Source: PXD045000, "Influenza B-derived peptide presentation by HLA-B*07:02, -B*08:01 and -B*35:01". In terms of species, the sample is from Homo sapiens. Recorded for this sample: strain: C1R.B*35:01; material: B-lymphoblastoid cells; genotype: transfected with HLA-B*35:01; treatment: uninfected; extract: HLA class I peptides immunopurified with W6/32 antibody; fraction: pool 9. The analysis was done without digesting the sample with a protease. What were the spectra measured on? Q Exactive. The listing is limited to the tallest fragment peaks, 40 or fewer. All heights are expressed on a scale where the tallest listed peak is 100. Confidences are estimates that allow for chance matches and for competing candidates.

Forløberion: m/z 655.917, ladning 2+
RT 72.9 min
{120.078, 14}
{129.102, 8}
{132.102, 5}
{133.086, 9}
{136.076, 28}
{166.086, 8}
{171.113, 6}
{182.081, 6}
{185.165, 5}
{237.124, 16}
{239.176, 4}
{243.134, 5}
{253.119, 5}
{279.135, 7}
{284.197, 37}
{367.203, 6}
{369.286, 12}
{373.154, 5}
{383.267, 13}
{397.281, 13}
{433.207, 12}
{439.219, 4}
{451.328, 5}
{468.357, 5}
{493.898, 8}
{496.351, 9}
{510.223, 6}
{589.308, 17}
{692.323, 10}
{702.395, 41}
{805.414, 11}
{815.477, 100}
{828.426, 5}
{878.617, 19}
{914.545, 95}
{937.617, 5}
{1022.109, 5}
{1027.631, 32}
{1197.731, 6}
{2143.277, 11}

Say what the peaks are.
136.076 is imm. Y, 171.113 is b_2, 182.081 is y_1, 279.135 is y_2, 284.197 is b_3, 369.286 is a_4, 383.267 is internal GLLV, 397.281 is b_4, 433.207 is y_4, 468.357 is a_5, 496.351 is b_5, 589.308 is y_5, 702.395 is y_6, 815.477 is y_7, 878.617 is b_8, 914.545 is y_8, 1027.631 is y_9, 1197.731 is y_11

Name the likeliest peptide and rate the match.
1. LGLLVILRPGPY	very high, 99%

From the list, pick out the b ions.
b2, b3, b4, b5 and b8.

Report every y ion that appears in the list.
y1, y2, y4, y5, y6, y7, y8, y9 and y11.

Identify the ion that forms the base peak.
That peak, m/z 815.477, is y_7: the last 7 residues (ILRPGPY), charge 1+.

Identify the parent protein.
Beta-galactosidase (GLB1, P16278), residues 114 to 125.